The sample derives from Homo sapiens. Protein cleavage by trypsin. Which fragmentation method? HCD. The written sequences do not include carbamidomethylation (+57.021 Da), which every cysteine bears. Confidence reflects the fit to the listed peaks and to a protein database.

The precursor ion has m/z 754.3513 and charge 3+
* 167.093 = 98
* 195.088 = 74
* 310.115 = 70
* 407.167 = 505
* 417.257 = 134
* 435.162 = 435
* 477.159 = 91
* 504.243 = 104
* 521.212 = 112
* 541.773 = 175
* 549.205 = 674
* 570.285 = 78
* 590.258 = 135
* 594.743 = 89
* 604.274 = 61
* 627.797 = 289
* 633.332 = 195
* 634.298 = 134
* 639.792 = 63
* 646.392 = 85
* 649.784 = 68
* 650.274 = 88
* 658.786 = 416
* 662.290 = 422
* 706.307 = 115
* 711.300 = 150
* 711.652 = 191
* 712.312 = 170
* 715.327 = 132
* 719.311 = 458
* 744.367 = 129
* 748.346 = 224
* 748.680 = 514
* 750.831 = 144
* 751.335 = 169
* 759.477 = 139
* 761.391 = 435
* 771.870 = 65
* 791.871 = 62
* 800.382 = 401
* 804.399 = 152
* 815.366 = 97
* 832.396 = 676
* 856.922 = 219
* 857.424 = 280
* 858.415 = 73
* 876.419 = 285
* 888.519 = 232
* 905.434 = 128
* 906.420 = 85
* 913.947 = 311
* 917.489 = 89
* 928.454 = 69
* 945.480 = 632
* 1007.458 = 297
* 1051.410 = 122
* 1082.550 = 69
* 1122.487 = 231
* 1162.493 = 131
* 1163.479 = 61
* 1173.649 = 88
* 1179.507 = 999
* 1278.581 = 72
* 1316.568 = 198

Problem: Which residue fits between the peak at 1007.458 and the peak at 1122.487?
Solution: The interval measures 115.029 and matches aspartate (D), residue mass 115.027.

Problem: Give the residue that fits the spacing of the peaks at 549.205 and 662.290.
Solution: The gap comes to 113.085. The residue that fits is leucine or isoleucine (L/I), residue mass 113.084.

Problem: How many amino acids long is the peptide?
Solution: 20 residues.

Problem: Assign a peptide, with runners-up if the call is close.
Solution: (pyro)-QEGHNLGLLHGDMDQSERNK, secure, 99%

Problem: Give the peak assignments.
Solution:
1179.507 y(10)
832.396 b(8)
549.205 b(5)
945.480 b(9)
748.680 p-NH3^3+
407.167 a(4)
719.311 b(7)
435.162 b(4)
761.391 y(6)
662.290 b(6)
658.786 y(11)^2+
800.382 y(14)^2+
913.947 y(16)^2+
1007.458 y(8)
627.797 b(12)^2+
876.419 y(7)
857.424 y(15)^2+ M+1
1122.487 y(9)
748.346 p-H2O^3+
856.922 y(15)^2+
1316.568 y(11)
633.332 y(5)
541.773 b(10)^2+
751.335 b(14)^2+ M+1
804.399 a(8)
750.831 b(14)^2+
590.258 y(10)^2+
634.298 a(6)
417.257 y(3)
715.327 y(12)^2+
744.367 y(6)-NH3
905.434 y(16)-NH3^2+
521.212 a(5)
167.093 internal GH-CO
815.366 b(8)-NH3
917.489 a(9)
650.274 y(11)-NH3^2+
570.285 b(11)^2+
195.088 internal GH
858.415 y(7)-H2O
310.115 internal HGD
928.454 b(9)-NH3
649.784 y(11)-H2O^2+
771.870 y(13)^2+
791.871 y(14)-NH3^2+